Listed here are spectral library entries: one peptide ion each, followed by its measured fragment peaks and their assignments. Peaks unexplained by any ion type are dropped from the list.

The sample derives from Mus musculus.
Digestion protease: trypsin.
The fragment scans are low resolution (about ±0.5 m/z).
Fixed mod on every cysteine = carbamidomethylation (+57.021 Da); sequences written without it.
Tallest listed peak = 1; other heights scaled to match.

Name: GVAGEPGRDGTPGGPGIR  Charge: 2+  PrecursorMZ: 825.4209
157.0	0.17 [b2]
175.2	0.32 [y1]
228.1	0.08 [b3]
285.1	0.08 [b4]
386.2	0.12 [a5]
425.3	0.16 [y4-NH3]
442.3	0.13 [y4]
499.3	0.08 [y5]
619.0	1.00 [y13(2+)]
636.5	0.08 [y7-NH3]
653.5	0.31 [y7]
654.4	0.10 [y7 13C]
712.1	0.09 [y15(2+)]
724.5	0.10 [b8]
811.5	0.48 [y9]
812.5	0.12 [y9 13C]
816.7	0.46 [precursor-H2O(2+)]
839.4	0.30 [b9]
908.5	0.07 [y10-H2O]
926.5	0.15 [y10]
927.6	0.07 [y10 13C]
969.5	0.08 [a11]
997.5	0.17 [b11]
1151.7	0.09 [b13]
1208.6	0.13 [b14]
1219.7	0.48 [y13-NH3]
1220.6	0.24 [y13-NH3 13C]
1362.7	0.11 [b16]
1476.8	0.11 [y16-NH3]
Confidence in the match: 99%

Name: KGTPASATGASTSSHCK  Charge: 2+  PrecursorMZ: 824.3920
287.2	0.60 [b3]
307.2	0.44 [y2]
444.2	0.42 [y3]
618.4	0.70 [y5]
681.3	0.50 [y14(2+)]
815.7	1.00 [precursor-H2O(2+)]
1106.7	0.52 [y11]
1193.6	0.64 [y12]
1194.5	0.46 [y12 13C]
1361.6	0.80 [y14]
1362.6	0.60 [y14 13C]
Confidence in the match: 99%

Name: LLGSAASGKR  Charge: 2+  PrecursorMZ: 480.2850
175.1	0.18 [y1]
199.2	0.45 [a2]
227.2	0.26 [b2]
284.1	0.07 [b3]
367.2	0.14 [y8(2+)]
423.9	0.11 [y9(2+)]
442.3	0.07 [b5]
447.3	0.08 [y4]
518.4	0.16 [y5]
589.4	0.13 [y6]
676.4	0.13 [y7]
715.4	0.09 [y8-H2O]
716.4	0.10 [y8-NH3]
717.3	0.05 [y8-NH3 13C]
733.5	1.00 [y8]
734.5	0.28 [y8 13C]
846.5	0.13 [y9]
847.6	0.06 [y9 13C]
Confidence in the match: 99%

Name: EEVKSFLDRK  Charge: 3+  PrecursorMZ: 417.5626
120.2	0.68 [F immonium]
129.1	1.00 [y1-H2O]
147.1	0.11 [y1]
152.1	0.14 [y2(2+)]
231.1	0.13 [a2]
241.2	0.10 [b2-H2O]
266.2	0.06 [y4(2+)]
286.2	0.12 [y2-NH3]
303.3	0.29 [y2]
339.9	0.11 [y5(2+)]
383.3	0.13 [y6(2+)]
400.2	0.19 [y3-H2O]
447.4	0.15 [y7(2+)]
531.3	0.40 [y4]
532.3	0.08 [y4 13C]
678.5	0.20 [y5]
679.4	0.07 [y5 13C]
747.5	0.06 [y6-H2O]
765.5	0.48 [y6]
766.4	0.17 [y6 13C]
Confidence in the match: 99%